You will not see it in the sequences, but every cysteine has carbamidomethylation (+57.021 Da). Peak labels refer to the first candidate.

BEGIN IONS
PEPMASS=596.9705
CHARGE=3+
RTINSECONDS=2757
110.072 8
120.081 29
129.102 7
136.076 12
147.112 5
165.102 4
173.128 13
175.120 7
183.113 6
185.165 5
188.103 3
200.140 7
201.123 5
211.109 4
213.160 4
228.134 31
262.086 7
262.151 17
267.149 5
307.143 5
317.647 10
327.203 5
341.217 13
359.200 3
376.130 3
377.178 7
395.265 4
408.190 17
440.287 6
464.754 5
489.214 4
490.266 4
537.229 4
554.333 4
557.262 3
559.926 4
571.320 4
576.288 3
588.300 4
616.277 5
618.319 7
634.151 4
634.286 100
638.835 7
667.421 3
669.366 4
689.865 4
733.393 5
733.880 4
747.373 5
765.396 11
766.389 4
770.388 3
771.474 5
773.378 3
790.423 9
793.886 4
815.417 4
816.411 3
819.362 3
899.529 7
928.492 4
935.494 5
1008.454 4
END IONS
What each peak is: 147.11 is y1, 307.14 is y2, 408.19 is y3, 537.23 is y4, 634.29 is y5, 317.65 is y5++, 747.37 is y6, 1008.45 is y8, 228.13 is b2, 341.22 is b3, 440.29 is b4, 554.33 is b5, 667.42 is b6, 928.49 is b8, 129.10 is y1-H2O, 616.28 is y5-H2O, 211.11 is b2-NH3, 200.14 is a2, 185.17 is LV-CO internal, 213.16 is LV internal, 262.09 is NM[Oxidation] internal, 327.20 is NLV internal, 376.13 is NM[Oxidation]N internal, 489.21 is NLNM[Oxidation] internal
Peptide: INLVNLNM[Oxidation]NIPETCK
Certainty: firm, 99%
Alternative assignments: none in contention
PTMs: oxidation on M8 | Molecular formula: C75H129N21O25S2 | Share of listed intensity explained: 52% | Backbone bonds with an ion: 13 of 14 | Protein match: Ig-like domain-containing protein (A0A8D3AFN8) | Protein's organism: Scophthalmus maximus | Observed mass: 1787.890 Da | Residues the ladder does not order: I1-N2

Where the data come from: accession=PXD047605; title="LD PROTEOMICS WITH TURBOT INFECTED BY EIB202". Material from Scophthalmus maximus was analysed. Proteolysis was carried out with trypsin. How were the spectra acquired? On Q Exactive HF, using HCD.